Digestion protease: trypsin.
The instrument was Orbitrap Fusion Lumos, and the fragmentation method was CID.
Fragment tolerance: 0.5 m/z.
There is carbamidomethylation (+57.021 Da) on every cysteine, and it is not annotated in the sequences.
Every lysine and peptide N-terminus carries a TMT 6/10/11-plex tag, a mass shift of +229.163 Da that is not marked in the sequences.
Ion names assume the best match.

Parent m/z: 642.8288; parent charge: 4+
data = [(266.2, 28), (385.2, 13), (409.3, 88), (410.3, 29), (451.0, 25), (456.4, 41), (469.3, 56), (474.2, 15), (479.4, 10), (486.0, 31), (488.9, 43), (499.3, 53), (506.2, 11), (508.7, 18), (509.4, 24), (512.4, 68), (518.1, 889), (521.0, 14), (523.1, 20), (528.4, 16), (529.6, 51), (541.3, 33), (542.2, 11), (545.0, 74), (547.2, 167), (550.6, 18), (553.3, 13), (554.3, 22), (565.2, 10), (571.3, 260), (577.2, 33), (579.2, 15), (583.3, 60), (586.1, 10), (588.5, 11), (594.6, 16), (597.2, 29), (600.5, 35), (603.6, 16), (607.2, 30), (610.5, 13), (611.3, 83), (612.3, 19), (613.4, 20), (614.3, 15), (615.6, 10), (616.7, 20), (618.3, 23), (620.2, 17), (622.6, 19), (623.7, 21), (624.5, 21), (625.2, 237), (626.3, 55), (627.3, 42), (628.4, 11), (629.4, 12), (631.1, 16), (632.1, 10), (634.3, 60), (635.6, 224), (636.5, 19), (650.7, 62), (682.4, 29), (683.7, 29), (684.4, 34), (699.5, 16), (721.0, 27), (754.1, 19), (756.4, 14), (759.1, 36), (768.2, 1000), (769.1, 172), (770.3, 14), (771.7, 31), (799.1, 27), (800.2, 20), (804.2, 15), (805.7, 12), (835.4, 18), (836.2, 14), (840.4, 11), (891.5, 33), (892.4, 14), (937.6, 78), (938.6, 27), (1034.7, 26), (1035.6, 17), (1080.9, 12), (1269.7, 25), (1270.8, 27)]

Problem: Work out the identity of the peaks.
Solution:
mz,ion
409.3,y3
611.3,y5
682.4,y6
937.6,y9
469.3,y9++
1034.7,y10
518.1,y10++
625.2,b4
1269.7,b10
635.6,b10++
768.2,b13++
571.3,b15-H2O+++ or b15-NH3+++
410.3,y3 M+1
612.3,y5 M+1
626.3,b4 M+1
938.6,y9 M+1
1035.6,y10 M+1

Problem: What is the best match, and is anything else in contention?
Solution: {"NLAPHHASPDPPAPPASASDPHR": 0.99}

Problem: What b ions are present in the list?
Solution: b4, b10 and b13.